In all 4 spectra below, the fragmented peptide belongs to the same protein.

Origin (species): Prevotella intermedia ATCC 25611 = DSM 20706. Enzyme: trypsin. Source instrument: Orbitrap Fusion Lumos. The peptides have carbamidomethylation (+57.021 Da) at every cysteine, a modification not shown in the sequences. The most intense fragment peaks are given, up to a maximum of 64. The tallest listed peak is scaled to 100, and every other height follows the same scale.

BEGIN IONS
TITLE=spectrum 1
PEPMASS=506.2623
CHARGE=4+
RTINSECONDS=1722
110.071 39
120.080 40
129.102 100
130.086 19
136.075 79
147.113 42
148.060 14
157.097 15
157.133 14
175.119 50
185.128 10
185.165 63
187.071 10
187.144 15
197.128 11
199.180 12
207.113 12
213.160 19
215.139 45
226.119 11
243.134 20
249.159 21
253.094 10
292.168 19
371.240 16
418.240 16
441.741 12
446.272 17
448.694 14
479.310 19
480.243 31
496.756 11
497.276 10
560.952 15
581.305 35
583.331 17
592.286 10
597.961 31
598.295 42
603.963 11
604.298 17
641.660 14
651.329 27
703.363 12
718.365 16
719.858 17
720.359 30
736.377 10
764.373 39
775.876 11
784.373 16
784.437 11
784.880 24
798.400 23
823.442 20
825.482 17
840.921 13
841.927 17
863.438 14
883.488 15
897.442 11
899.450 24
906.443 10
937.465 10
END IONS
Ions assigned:
ion	m/z
y1 +R	175.119
y3 +KD	418.240
y4 +Y	581.305
y6 +NK	823.442
y10^2+	651.329
y11^2+ +H	719.858
y11^3+	480.243
y12^2+ +E	784.373
y13^2+ +L	840.921
y13^3+	560.952
y14^3+ +E	603.963
y15^3+ +L	641.660
b2 +VL	213.160
a2	185.165
H immonium	110.071
Y immonium	136.075
y14^3+ 13C	604.298
y11^2+ 13C	720.359
y12^2+ 13C	784.880
Ranking: {"VLELEHDSLYNKYKDR": "99%"}

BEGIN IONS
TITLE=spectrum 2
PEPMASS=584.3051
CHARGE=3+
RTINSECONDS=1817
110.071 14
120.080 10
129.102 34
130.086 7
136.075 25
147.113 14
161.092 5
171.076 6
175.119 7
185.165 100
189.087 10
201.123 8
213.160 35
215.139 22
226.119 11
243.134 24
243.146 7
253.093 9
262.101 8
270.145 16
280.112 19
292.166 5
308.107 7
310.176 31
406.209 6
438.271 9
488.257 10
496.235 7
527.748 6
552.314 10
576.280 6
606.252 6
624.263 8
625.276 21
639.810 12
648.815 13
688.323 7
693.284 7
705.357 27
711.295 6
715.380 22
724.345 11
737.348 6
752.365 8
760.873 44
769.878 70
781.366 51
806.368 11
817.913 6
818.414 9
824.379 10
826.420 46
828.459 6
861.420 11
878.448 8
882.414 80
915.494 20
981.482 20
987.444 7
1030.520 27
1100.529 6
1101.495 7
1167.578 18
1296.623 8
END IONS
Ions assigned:
ion	m/z
y1 +K	147.113
y2 +Y	310.176
y3 +K	438.271
y4 +N	552.314
y5 +Y	715.380
y6 +L	828.459
y7 +S	915.494
y8 +D	1030.520
y9 +H	1167.578
y10 +E	1296.623
y10^2+	648.815
y11^2+ +L	705.357
y12^2+ +E	769.878
y13^2+ +L	826.420
b2 +VL	213.160
y1-18	129.102
y1-17	130.086
y2-18	292.166
y10-18^2+	639.810
y12-18^2+	760.873
y13-17^2+	817.913
a2	185.165
internal SL	201.123
internal LE-28	215.139
internal LE	243.134
internal NK	243.146
internal HD	253.093
internal YNK	406.209
H immonium	110.071
Y immonium	136.075
y13-17^2+ 13C	818.414
Ranking: {"VLELEHDSLYNKYK": "99%"}

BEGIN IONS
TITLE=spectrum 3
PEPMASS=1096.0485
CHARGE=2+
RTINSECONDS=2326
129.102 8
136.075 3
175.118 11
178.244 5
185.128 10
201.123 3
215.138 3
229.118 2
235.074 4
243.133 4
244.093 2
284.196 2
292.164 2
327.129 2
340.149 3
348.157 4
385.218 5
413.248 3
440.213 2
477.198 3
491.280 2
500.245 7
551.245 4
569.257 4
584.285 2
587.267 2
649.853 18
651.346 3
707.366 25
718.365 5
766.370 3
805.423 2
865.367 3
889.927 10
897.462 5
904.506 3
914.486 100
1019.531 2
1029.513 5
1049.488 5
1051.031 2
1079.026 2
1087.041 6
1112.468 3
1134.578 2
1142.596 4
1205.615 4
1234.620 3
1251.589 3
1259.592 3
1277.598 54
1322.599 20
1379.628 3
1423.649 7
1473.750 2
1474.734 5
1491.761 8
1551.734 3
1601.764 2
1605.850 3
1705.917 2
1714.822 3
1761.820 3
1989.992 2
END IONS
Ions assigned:
ion	m/z
y1 +R	175.118
y7	718.365
y9 +PV	914.486
y10 +D	1029.513
y11 +I	1142.596
y12^2+ +R	649.853
y13^2+ +D	707.366
y16^2+ +SYD	889.927
b2 +IA	185.128
b3 +V	284.196
b9	1049.488
b11 +ID	1277.598
b15	1601.764
b16 +C	1761.820
y4-17	413.248
y9-17	897.462
b11-18	1259.592
prec-18^2+	1087.041
internal VE-28	201.123
internal VE	229.118
internal DRI	385.218
internal DDRI	500.245
internal PVGACV	584.285
Y immonium	136.075
Ranking: {"IAVESYDDRIDPVGACVGVR": "99%"}
Further peaks fit a co-eluting peptide: M(ox)SLEYKTPLACDDEFISR, 2+, precursor 1096.01. Ions: b2 235.074, b3 348.157, b4 477.198, y5 651.346, y6 766.370, y9 1112.468, y11 1322.599, y12 1423.649, y13 1551.734

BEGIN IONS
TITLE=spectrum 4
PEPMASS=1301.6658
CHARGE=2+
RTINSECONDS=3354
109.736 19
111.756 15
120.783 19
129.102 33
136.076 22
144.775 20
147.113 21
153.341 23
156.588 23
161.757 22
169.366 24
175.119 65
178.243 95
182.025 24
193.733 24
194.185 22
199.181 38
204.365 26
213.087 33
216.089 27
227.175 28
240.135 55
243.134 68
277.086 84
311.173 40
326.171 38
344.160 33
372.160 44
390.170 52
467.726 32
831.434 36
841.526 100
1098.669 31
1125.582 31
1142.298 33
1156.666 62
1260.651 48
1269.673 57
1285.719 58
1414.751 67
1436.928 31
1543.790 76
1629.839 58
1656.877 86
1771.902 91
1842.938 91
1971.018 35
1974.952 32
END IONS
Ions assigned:
ion	m/z
y1 +R	175.119
y7	841.526
y10 +TVD	1156.666
y11 +E	1285.719
y12 +E	1414.751
y13 +E	1543.790
y14 +L	1656.877
y15 +D	1771.902
y16 +A	1842.938
y17 +K	1971.018
b2 +EM(ox)	277.086
b3 +L	390.170
b7	831.434
b2-64	213.087
b3-64	326.171
b3-18	372.160
prec-64^2+	1269.673
internal LI-28	199.181
internal LI	227.175
internal IE	243.134
Ranking: {"EM(ox)LIEKADLEEETVDNVLNILR": "99%"}

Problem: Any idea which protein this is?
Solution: Transcription termination/antitermination protein NusA (nusA, A0A0H5AZ70).

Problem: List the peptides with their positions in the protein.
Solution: VLELEHDSLYNKYK (127-140), VLELEHDSLYNKYKDR (127-142), IAVESYDDRIDPVGACVGVR (245-264), EMLIEKADLEEETVDNVLNILR (394-415).

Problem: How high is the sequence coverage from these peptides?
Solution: 58 of 420 residues; coverage 14%.